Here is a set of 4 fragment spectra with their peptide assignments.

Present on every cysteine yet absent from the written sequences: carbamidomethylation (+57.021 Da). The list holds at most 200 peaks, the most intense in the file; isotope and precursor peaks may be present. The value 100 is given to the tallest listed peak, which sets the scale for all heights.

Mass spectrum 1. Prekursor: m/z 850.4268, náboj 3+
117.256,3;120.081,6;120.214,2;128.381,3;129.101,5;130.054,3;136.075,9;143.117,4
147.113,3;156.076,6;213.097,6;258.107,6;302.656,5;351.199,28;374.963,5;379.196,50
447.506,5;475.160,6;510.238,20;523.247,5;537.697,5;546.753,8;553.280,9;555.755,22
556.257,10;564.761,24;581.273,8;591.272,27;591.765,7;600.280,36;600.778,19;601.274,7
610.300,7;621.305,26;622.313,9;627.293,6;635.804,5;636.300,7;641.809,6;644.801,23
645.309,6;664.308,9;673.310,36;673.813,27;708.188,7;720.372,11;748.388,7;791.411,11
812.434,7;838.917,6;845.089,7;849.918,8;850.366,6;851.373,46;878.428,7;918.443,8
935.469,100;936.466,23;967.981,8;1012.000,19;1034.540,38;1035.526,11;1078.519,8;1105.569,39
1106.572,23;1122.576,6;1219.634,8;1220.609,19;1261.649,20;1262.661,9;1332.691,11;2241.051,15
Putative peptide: QPGLMAQM[Oxidation]ATTAAGVAVGSAVGHTLGH
Match confidence: 90%
Next best: none in contention
Theoretical neutral mass: 2548.2526 Da | Species: Homo sapiens | Neutral mass: 2548.259 Da
Fragment annotation: 935.469 y10; 379.196 b4-NH3; 1105.569 y12; 1034.540 y11; 621.305 y6; 936.466 y10 isotope; 1106.572 y12 isotope; 1261.649 y14; 510.238 b5-NH3; 1012.000 y22 2+; 1332.691 y15; 720.372 y7; 791.411 y8; 1262.661 y14 isotope; 553.280 y12 2+; 622.313 y6 isotope; 581.273 b6-NH3; 967.981 y21-NH3 2+; 878.428 y9; 213.097 y2; 156.076 y1

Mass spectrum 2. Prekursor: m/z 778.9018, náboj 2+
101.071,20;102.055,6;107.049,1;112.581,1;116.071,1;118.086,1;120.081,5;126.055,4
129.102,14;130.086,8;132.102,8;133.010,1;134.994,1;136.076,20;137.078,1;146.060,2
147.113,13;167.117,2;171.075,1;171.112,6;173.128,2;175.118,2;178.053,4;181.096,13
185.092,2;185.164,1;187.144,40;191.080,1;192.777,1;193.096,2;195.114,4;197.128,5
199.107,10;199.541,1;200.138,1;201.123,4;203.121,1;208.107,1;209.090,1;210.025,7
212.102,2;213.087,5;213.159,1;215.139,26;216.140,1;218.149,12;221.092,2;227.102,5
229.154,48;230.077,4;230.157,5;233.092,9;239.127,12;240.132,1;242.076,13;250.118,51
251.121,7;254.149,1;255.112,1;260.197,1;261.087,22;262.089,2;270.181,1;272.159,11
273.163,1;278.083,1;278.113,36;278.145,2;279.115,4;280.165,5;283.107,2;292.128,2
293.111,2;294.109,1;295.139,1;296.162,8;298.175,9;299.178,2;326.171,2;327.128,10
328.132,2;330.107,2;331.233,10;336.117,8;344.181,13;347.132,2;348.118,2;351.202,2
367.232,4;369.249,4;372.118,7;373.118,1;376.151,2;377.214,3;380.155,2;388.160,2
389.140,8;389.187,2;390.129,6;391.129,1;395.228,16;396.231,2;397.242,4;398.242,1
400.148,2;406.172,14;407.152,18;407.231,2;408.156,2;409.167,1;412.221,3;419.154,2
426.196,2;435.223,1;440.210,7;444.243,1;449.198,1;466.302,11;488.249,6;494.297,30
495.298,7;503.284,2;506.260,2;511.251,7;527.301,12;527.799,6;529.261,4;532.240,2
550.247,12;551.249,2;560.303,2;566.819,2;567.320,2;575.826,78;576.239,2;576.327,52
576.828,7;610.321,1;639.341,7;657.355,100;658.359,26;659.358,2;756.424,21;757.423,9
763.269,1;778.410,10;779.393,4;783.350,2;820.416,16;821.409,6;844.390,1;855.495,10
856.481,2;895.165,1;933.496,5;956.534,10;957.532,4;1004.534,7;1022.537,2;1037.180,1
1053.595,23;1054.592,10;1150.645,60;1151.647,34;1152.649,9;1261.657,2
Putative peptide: NYQ[Deamidated]PPTVVPGGDLAK
Match confidence: 99%
Next best: none in contention
Theoretical neutral mass: 1555.7882 Da | Neutral mass: 1555.789 Da
Fragment annotation: 657.355 y7; 575.826 y12 2+; 1150.645 y12; 576.327 y12 2+ isotope; 250.118 a2; 278.113 b2; 1151.647 y12 isotope; 494.297 int PPTVV; 658.359 y7 isotope; 1053.595 y11; 261.087 b2-NH3; 756.424 y8; 136.076 immonium Y; 407.152 b3; 395.228 int PPTV; 129.102 y1-H2O; 181.096 int PT-H2O; 147.113 y1; 527.301 y11 2+; 218.149 y2; 855.495 y9; 331.233 y3; 956.534 y10; 1054.592 y11 isotope; 327.128 int PGGD; 199.107 int PT; 298.175 int PTV; 1152.649 y12 2nd isotope; 757.423 y8 isotope; 130.086 y1-NH3; 296.162 int PPT; 495.298 int PPTVV isotope; 440.210 int PGGDL; 251.121 a2 isotope; 511.251 int PGGDLA; 576.828 y12 2+ 2nd isotope; 639.341 y7-H2O; 171.112 int PT-CO; 390.129 b3-NH3; 527.799 y11 2+ isotope; 280.165 int PTV-H2O; 197.128 int VP; 227.102 int Q[Deamidated]P; 397.242 int PTVV; 230.077 int GGD; 201.123 y2-NH3; 279.115 b2 isotope; 957.532 y10 isotope; 195.114 int PP; 566.819 y12-H2O 2+; 262.089 b2-NH3 isotope; 659.358 y7 2nd isotope; 560.303 y6; 567.320 y12-H2O 2+ isotope; 503.284 y5; 293.111 int YQ[Deamidated]; 396.231 int PPTV isotope; 408.156 b3 isotope; 212.102 int PGG; 299.178 int PTV isotope; 167.117 int PP-CO; 328.132 int PGGD isotope; 254.149 int VPG; 200.138 y2-H2O; 391.129 b3-NH3 isotope; 137.078 immonium Y isotope; 398.242 int PTVV isotope

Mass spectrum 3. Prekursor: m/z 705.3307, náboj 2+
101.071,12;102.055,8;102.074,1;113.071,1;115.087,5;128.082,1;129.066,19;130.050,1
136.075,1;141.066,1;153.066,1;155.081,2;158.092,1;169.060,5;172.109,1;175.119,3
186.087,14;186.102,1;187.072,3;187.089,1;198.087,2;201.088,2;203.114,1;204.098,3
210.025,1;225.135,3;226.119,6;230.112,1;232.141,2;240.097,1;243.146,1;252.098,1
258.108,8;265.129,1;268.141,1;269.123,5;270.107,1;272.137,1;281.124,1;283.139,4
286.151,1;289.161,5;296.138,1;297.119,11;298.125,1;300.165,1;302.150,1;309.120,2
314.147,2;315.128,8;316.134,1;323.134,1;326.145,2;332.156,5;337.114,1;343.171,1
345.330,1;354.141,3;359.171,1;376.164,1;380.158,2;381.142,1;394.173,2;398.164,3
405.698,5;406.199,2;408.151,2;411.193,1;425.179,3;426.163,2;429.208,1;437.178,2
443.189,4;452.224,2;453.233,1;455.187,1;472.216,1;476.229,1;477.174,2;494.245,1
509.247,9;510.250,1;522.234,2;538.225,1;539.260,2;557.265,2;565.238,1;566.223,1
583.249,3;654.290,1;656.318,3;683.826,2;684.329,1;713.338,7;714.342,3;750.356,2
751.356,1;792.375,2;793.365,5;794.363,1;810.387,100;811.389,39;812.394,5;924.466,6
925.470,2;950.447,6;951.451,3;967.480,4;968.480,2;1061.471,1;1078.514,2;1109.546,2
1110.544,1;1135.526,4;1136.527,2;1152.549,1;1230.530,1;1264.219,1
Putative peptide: GAEGQR[Deamidated]PGFGYGGR
Match confidence: 99%
Next best: none in contention
Theoretical neutral mass: 1408.6484 Da | Species: Homo sapiens | Neutral mass: 1408.647 Da
Fragment annotation: 810.387 y8; 811.389 y8 isotope; 129.066 b2; 186.087 int GQ; 101.071 a2; 297.119 b4-H2O; 509.247 y5; 315.128 b4; 102.055 immonium E; 258.108 b3; 713.338 y7; 950.447 y9-NH3; 289.161 y3; 405.698 y8 2+; 169.060 int EG-H2O; 812.394 y8 2nd isotope; 793.365 y8-NH3; 443.189 b5; 1135.526 y11-NH3; 967.480 y9; 187.072 int EG; 951.451 y9-NH3 isotope; 656.318 y6; 425.179 b5-H2O; 714.342 y7 isotope; 583.249 b6-NH3; 175.119 y1; 426.163 b5-NH3; 452.224 y4; 201.088 int AE; 968.480 y9 isotope; 406.199 y8 2+ isotope; 1078.514 y10-NH3; 522.234 int PGFGY; 232.141 y2; 1136.527 y11-NH3 isotope; 155.081 int PG; 472.216 int EGQR[Deamidated]; 794.363 y8-NH3 isotope; 158.092 y1-NH3; 510.250 y5 isotope; 272.137 y3-NH3; 286.151 int QR[Deamidated]; 298.125 b4-H2O isotope; 359.171 int PGFG; 1152.549 y11; 316.134 b4 isotope; 343.171 int GQR[Deamidated]; 240.097 b3-H2O; 136.075 immonium Y; 302.150 int PGF; 230.112 a3; 187.089 int GQ isotope; 102.074 a2 isotope

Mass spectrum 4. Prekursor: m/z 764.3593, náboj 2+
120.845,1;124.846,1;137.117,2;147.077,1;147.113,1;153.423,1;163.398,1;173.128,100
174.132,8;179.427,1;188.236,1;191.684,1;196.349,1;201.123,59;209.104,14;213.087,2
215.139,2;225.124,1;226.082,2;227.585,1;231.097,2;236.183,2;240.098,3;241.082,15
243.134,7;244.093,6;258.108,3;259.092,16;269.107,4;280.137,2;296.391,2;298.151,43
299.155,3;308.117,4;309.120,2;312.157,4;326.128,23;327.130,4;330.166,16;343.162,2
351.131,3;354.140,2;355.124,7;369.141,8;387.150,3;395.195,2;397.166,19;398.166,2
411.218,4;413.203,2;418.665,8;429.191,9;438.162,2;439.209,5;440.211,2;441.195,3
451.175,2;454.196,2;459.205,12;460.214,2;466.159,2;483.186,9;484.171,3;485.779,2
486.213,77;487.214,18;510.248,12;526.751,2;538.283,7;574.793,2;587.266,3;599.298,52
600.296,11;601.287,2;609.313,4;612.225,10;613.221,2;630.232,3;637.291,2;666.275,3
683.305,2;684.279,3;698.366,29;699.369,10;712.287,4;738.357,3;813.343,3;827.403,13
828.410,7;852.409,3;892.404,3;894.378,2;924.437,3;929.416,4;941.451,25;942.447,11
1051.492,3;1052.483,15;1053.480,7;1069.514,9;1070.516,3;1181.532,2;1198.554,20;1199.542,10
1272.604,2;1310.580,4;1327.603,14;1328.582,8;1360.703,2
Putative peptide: SLEEQNEVIGMHAA
Match confidence: 99%
Next best: none in contention
Theoretical neutral mass: 1526.7035 Da | Species: Homo sapiens | Neutral mass: 1526.704 Da
Fragment annotation: 173.128 a2; 486.213 y5; 201.123 b2; 599.298 y6; 298.151 y3; 698.366 y7; 941.451 y9; 326.128 int GMH; 1198.554 y11; 397.166 int GMHA; 487.214 y5 isotope; 330.166 b3; 259.092 int EE; 1052.483 y10-NH3; 241.082 int EE-H2O; 1327.603 y12; 209.104 int HA; 827.403 y8; 459.205 b4; 600.296 y6 isotope; 942.447 y9 isotope; 699.369 y7 isotope; 429.191 y4; 1069.514 y10; 369.141 int EEQ-H2O; 174.132 a2 isotope; 1053.480 y10-NH3 isotope; 243.134 int LE; 828.410 y8 isotope; 244.093 int NE; 439.209 int IGMH; 327.130 int GMH isotope; 269.107 int MH; 312.157 b3-H2O; 929.416 b8; 1310.580 y12-NH3; 387.150 int EEQ; 1070.516 y10 isotope; 1051.492 y10-H2O; 587.266 b5; 240.098 int EQ-H2O; 684.279 b6-NH3; 258.108 int EQ; 441.195 b4-H2O; 299.155 y3 isotope; 440.211 int IGMH isotope; 1181.532 y11-NH3; 343.162 int NEV; 683.305 b6-H2O; 398.166 int GMHA isotope; 231.097 int EE-CO; 226.082 int NE-H2O; 526.751 y10-NH3 2+; 215.139 int LE-CO; 225.124 int LE-H2O

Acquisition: Source species: Homo sapiens. Precursor fragmentation: HCD.